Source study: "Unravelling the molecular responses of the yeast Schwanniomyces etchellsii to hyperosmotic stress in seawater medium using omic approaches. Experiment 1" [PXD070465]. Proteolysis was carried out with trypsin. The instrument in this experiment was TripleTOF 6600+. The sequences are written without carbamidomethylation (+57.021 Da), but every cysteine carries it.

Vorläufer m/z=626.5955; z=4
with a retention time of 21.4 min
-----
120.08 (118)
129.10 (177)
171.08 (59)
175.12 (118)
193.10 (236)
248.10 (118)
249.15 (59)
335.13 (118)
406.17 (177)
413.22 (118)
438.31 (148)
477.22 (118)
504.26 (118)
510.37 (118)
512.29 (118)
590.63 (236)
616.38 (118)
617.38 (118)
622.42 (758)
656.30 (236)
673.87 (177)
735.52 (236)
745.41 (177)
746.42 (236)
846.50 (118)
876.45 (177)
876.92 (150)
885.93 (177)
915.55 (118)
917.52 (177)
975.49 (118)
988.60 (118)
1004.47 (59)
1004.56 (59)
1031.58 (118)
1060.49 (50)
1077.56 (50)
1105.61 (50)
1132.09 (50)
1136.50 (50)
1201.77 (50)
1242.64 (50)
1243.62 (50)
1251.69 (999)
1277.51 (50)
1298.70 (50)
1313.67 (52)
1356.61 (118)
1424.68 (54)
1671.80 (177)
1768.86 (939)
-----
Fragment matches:
m/z 413.22: y3 +HEK
m/z 656.30: y5 +EN
m/z 1313.67: y11
m/z 1671.80: y14 +TEQ
m/z 1768.86: y15 +P
m/z 438.31: b4
m/z 622.42: b6 +IA
m/z 735.52: b7 +I
m/z 1424.68: y12-NH3
m/z 1105.61: b20-H2O++
m/z 120.08: Imm-F
Possible peptides:
  KVPLIAIPTEQAPKDFVENHEK [fairly high, 90%]
Mods: none; Matched intensity: 34%; Backbone bonds with an ion: 7 of 21; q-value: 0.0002; Observed mass: 2502.353 Da